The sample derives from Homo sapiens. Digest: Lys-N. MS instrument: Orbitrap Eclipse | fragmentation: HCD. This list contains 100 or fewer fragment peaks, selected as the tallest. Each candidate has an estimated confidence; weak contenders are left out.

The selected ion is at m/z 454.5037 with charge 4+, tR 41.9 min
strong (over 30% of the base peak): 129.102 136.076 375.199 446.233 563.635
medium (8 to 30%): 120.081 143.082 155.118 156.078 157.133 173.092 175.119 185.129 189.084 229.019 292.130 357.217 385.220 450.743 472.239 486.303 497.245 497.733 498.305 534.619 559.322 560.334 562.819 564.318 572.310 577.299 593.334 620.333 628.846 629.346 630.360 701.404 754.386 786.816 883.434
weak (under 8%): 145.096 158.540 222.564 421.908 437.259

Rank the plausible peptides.
KDIDGKKDITAALAAER [0.99]

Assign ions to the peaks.
175.119 (y1); 357.217 (b3); 375.199 (y3); 446.233 (y4); 450.743 (b8²⁺); 472.239 (b4); 559.322 (y5); 593.334 (b11²⁺); 620.333 (b12-NH3²⁺); 628.846 (b12²⁺); 629.346 (b12²⁺ M+1); 630.360 (y6); 701.404 (y7)
Further peaks fit a co-eluting peptide: KQQLAAYQEEAERLH (4+), giving 156.078 (y1); 385.220 (b3); 498.305 (b4); 754.386 (y6); 883.434 (y7)